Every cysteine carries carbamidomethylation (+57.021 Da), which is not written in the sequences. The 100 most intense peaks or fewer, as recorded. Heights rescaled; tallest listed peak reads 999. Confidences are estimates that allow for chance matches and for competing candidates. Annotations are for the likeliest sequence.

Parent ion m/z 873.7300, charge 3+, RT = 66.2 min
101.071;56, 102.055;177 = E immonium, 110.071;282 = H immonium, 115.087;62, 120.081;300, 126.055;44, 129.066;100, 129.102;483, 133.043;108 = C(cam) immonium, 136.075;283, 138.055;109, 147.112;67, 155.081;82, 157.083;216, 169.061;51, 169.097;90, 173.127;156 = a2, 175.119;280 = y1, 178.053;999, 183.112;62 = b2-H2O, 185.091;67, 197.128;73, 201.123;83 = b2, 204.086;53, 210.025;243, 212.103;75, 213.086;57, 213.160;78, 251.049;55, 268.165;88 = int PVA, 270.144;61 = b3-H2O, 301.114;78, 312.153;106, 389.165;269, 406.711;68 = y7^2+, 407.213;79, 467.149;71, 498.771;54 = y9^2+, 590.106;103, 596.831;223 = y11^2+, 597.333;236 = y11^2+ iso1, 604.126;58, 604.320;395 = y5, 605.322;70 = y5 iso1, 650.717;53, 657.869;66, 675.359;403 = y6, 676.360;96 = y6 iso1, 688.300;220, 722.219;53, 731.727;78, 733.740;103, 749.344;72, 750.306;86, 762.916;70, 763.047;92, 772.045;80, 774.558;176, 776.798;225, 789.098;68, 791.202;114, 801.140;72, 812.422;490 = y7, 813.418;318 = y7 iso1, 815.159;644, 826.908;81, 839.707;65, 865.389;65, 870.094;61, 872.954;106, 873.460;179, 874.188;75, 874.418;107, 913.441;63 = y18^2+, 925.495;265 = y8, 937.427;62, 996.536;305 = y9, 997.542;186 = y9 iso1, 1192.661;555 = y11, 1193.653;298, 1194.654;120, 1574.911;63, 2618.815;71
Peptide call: LSSSGSN(deam)CSSGSEGEPVALHAGICVR, probability 85%; else other, probability 15%
Mods: deamidation on N7
Mass error: -0.7 ppm
Share of listed intensity explained: 38%
Source protein: Ubiquitin carboxyl-terminal hydrolase 24 (USP24, Q9UPU5)
Location: 1370-1395
Residues whose order the peaks leave open: L1-S2, S3-C8, S9-E15, P16-V17, G22-V25

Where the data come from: The specimen is from Homo sapiens. Sample conditions: material: peripheral blood mononuclear cells; treatment: untreated control; extract: cytoplasmic proteins; method: LC-MS/MS, Q Exactive. Peptides were generated by digestion with trypsin. Fragment ions were generated by HCD.